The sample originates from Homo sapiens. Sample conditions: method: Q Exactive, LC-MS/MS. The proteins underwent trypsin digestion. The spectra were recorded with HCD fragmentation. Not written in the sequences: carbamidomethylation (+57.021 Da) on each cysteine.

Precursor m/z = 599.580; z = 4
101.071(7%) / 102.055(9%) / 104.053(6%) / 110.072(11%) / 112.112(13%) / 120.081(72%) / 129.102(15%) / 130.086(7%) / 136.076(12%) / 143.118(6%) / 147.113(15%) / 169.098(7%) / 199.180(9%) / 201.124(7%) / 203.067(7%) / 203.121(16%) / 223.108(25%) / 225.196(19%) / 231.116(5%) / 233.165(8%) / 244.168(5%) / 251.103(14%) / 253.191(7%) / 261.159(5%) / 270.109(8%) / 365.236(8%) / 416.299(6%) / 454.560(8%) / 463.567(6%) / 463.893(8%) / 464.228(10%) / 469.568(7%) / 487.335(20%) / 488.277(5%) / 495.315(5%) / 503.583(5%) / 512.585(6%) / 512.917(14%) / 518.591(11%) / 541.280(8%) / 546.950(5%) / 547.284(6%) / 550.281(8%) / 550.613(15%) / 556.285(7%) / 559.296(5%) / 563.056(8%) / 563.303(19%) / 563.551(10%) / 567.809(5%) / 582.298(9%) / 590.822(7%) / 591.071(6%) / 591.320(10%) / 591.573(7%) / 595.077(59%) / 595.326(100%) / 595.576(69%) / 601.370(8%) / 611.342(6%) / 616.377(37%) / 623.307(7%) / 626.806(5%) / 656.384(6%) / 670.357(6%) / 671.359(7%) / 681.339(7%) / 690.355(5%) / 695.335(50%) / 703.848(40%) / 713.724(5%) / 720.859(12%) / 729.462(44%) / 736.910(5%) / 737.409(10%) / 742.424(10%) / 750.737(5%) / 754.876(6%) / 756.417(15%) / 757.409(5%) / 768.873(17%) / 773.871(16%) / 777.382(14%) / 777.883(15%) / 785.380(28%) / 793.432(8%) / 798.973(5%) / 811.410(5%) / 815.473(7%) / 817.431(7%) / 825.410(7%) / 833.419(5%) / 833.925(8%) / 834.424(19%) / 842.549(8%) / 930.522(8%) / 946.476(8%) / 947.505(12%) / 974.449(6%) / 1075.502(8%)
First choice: QGNESRIQREAHFLLEALRK (prob. 0.99)
Mods: none
Calculated mass: 2394.2880 Da
Matched intensity: 56%
Cleavages seen: 10 of 19
Protein match: Cytochrome P450 2E1 (CYP2E1, P05181)
Position in protein: 141-160
Residues the ladder does not order: N3-E4, S5-H12, L18-R19
Assigned peaks:
595.326  parent-NH3++++
120.081  Imm-F
595.576  parent-NH3++++ isotope
595.077  parent-H2O++++
695.335  b12-NH3++
729.462  y6
703.848  b12++
616.377  y5
487.335  y4
768.873  b13-NH3++
777.883  b13++ isotope
756.417  y19+++
129.102  y1-H2O
147.113  y1
777.382  b13++
518.591  b13+++
110.072  Imm-H
737.409  y18+++
102.055  Imm-E
842.549  y7
833.925  b14++
233.165  int. FL-CO
365.236  y6++
946.476  b16-NH3++
130.086  y1-NH3
469.568  b12+++
825.410  b14-NH3++
556.285  b14+++
101.071  a1
656.384  y16+++
416.299  y3
626.806  b11-NH3++
261.159  int. FL
495.315  y8++
244.168  y4++